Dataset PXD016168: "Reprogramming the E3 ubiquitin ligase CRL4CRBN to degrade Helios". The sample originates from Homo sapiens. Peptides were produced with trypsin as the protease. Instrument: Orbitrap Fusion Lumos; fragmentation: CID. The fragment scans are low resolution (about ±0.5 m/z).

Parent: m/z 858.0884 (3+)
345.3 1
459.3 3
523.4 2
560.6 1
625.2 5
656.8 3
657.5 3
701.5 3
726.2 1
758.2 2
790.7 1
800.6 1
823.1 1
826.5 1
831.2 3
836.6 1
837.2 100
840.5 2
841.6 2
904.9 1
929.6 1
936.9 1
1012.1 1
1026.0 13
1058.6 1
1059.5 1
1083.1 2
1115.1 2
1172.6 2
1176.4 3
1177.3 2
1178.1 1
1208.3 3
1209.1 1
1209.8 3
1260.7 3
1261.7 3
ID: (+229.16)-DGGIEVEESDEFIREDM(+15.99)K(+229.16)
Confidence: 90%
Alternatives: none
Modifications: a TMT 6/10/11-plex tag on the N-terminus, oxidation on M17 and a TMT 6/10/11-plex tag on K18; Elemental formula: C103[13C]8H176N24[15N]2O41S; Mass error: +0.7 ppm; Bond coverage: 7 of 17; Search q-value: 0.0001; Neutral mass: 2571.243 Da
Peaks accounted for:
345.3 1 b1+
459.3 3 b3+
523.4 2 y2+
560.6 1 ?
625.2 5 ?
656.8 3 y8++
657.5 3 ?
701.5 3 b5+
726.2 1 ?
758.2 2 ?
790.7 1 ?
800.6 1 ?
823.1 1 ?
826.5 1 ?
831.2 3 ?
836.6 1 ?
837.2 100 ?
840.5 2 ?
841.6 2 ?
904.9 1 ?
929.6 1 b7+
936.9 1 ?
1012.1 1 ?
1026.0 13 ?
1058.6 1 b8+
1059.5 1 ?
1083.1 2 ?
1115.1 2 ?
1172.6 2 ?
1176.4 3 ?
1177.3 2 ?
1178.1 1 ?
1208.3 3 ?
1209.1 1 ?
1209.8 3 ?
1260.7 3 b10+
1261.7 3 b10+ 13C